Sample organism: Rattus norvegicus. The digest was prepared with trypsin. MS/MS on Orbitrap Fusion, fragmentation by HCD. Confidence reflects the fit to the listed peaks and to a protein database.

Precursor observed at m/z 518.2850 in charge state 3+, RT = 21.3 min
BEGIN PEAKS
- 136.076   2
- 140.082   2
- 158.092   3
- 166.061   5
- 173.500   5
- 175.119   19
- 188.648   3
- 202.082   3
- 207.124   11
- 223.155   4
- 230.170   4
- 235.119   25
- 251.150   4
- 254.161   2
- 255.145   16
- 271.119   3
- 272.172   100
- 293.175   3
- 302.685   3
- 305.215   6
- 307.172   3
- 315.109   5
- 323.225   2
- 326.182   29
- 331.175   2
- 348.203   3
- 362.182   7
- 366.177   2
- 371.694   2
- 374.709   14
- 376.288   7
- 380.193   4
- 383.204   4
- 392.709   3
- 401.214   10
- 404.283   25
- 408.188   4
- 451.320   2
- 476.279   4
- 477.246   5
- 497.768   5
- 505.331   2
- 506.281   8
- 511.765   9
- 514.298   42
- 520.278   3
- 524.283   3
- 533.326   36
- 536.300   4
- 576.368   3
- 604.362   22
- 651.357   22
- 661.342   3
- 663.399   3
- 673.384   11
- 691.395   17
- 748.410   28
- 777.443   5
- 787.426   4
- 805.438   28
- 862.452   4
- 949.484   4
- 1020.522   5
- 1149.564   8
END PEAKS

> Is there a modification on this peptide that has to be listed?
Yes. Reportable: a TMTpro tag on the N-terminus.

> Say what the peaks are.
y1 = 175.119, y2 = 272.172, y3 = 401.214, y4 = 514.298, y5 = 651.357, y5^2 = 326.182, y6 = 748.410, y6^2 = 374.709, y7 = 862.452, y8 = 949.484, y9 = 1020.522, y10 = 1149.564, b1 = 404.283, b2 = 533.326, b3 = 604.362, b4 = 691.395, b5 = 805.438, b7^2 = 520.278, y1-17 = 158.092, y2-18 = 254.161, y2-17 = 255.145, y3-18 = 383.204, b4-18 = 673.384, b5-18 = 787.426, b7-17^2 = 511.765, a1 = 376.288, a2 = 505.331, a3 = 576.368, a4 = 663.399, a5 = 777.443, internal-SN = 202.082, internal-PH-28 = 207.124, internal-HI-28 = 223.155, internal-PH = 235.119, internal-HI = 251.150, internal-PHI = 348.203, internal-HIE-18 = 362.182, internal-HIE = 380.193, internal-PHIE = 477.246, intact tag = 305.215

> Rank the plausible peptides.
1. (+304.21)-VEASNPHIEPR (99%)

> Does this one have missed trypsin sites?
No.